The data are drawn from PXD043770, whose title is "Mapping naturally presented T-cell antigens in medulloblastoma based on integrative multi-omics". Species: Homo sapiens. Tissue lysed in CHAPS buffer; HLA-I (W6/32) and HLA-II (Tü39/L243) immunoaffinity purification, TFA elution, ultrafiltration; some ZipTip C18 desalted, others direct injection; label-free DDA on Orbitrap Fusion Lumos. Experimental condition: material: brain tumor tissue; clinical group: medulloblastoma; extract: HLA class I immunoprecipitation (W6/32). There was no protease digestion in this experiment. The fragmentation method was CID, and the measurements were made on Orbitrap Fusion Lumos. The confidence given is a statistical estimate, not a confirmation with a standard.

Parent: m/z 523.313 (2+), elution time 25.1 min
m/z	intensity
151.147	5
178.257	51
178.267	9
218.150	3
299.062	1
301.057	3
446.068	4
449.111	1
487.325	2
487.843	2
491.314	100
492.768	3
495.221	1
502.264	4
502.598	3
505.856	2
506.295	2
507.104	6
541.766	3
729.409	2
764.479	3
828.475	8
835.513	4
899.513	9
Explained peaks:
  218.15 y2+
  487.33 y5+
  729.41 b7+
  828.48 b8+
  899.51 b9+
  764.48 b8-CH4SO+
  835.51 b9-CH4SO+
  491.31 prec-CH4SO++
Assignment: GVM[Oxidation]RVGLVAK, 0.90
Modified residues: oxidation on M3
Formula: C45H84N14O12S
Share of listed intensity explained: 57%
From protein: Interleukin enhancer-binding factor 3 (ILF3, Q12906)
Protein positions: 91-100
Taxon: Homo sapiens
Precursor neutral mass: 1044.611 Da